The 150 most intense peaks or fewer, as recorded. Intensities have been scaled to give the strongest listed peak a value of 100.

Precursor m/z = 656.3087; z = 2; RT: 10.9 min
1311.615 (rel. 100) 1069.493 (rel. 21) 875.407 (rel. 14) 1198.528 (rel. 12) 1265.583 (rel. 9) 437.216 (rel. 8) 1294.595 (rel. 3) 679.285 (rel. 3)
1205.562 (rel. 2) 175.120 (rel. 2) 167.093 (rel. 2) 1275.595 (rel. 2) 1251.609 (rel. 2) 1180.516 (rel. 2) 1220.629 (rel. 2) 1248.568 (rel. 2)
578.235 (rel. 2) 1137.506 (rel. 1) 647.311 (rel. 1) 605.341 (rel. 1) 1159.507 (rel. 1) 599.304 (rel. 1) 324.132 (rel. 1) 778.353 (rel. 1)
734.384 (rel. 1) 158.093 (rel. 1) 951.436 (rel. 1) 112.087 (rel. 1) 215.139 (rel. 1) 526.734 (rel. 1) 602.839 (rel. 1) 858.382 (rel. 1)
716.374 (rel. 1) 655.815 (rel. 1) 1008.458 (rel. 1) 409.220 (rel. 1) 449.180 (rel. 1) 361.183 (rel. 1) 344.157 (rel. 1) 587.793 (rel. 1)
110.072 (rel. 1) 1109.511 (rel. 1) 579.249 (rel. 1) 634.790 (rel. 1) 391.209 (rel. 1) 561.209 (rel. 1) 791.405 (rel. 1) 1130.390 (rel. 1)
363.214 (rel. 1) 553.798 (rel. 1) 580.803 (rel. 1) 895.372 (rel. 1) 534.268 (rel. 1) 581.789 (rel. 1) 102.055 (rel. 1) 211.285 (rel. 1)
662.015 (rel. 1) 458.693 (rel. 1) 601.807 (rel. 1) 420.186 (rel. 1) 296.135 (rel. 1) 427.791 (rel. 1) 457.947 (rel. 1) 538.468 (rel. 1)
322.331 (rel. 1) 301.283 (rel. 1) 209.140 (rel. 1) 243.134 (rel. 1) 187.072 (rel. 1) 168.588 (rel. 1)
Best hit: LEH(+57.02)PVTGC(+57.02)GER
ID confidence: 85%
Competing matches: anything else, 15%
Modified residues: carbamidomethylation on H3 and carbamidomethylation on C8
Monoisotopic mass: 1310.6037 Da
Mass error: -0.7 ppm
Matched intensity: 83%
Neutral mass: 1310.603 Da
Interpreted peaks: 175.120 = y1, 361.183 = y3, 578.235 = y5, 679.285 = y6, 778.353 = y7, 875.407 = y8, 1069.493 = y9, 1198.528 = y10, 243.134 = b2, 437.216 = b3, 534.268 = b4, 734.384 = b6, 791.405 = b7, 951.436 = b8, 1008.458 = b9, 1137.506 = b10, 158.093 = y1-NH3, 344.157 = y3-NH3, 561.209 = y5-NH3, 858.382 = y8-NH3, 526.734 = y9-NH3²⁺, 1180.516 = y10-H2O, 716.374 = b6-H2O, 215.139 = a2, 409.220 = a3, 1109.511 = a10, 647.311 = parent-H2O²⁺, 1311.615 = parent, 391.209 = int H(+57.02)PV, 102.055 = immonium E, 110.072 = immonium H, 112.087 = immonium R-NH3

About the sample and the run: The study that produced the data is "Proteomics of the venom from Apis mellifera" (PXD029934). Sample: Apis mellifera. Recorded for this sample: material: crude venom. The digestion used trypsin. The instrument in this experiment was Q Exactive HF-X.